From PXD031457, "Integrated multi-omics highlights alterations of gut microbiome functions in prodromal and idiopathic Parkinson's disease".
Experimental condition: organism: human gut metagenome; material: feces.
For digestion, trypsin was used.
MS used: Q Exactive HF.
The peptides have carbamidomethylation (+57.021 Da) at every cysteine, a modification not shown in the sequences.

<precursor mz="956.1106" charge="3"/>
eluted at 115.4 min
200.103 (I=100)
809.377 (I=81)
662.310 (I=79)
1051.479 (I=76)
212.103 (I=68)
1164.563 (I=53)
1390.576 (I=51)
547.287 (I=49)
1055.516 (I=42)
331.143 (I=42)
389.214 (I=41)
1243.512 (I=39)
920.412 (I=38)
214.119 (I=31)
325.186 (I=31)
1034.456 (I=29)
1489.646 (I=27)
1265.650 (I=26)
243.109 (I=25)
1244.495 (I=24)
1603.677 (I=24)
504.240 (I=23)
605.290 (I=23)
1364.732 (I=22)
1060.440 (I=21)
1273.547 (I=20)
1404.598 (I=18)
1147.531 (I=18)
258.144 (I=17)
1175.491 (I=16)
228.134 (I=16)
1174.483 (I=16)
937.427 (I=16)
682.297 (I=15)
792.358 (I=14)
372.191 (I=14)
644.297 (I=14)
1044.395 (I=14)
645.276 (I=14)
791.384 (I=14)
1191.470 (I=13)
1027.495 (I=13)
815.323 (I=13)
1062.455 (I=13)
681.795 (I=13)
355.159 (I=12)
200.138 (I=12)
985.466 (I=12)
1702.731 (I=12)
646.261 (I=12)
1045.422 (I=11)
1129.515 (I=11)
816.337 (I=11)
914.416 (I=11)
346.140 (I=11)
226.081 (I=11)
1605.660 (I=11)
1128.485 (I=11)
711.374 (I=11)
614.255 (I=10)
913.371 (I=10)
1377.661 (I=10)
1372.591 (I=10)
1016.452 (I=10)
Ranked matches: {"AQMVDMLSHDDFVNVINQFGTDNQK": "firm"}
Mods: none
Chemical formula: C122H188N34O42S2
Share of listed intensity explained: 59%
Bond coverage: 15 of 24
Precursor neutral mass: 2865.310 Da
Fragment assignments:
* 200.103 = b2
* 809.377 = y7
* 662.310 = y6
* 1051.479 = y9
* 1164.563 = y10
* 1390.576 = b12
* 331.143 = b3
* 389.214 = y3
* 1243.512 = b11
* 920.412 = y8-NH3
* 214.119 = int VN
* 1034.456 = y9-NH3
* 1489.646 = b13
* 243.109 = int NQ
* 1603.677 = b14
* 504.240 = y4
* 605.290 = y5
* 1147.531 = y10-NH3
* 258.144 = y2-NH3
* 228.134 = int IN
* 937.427 = y8
* 792.358 = y7-NH3
* 372.191 = y3-NH3
* 644.297 = y6-H2O
* 200.138 = int IN-CO
* 346.140 = int MVD
* 1128.485 = b10
* 1377.661 = y12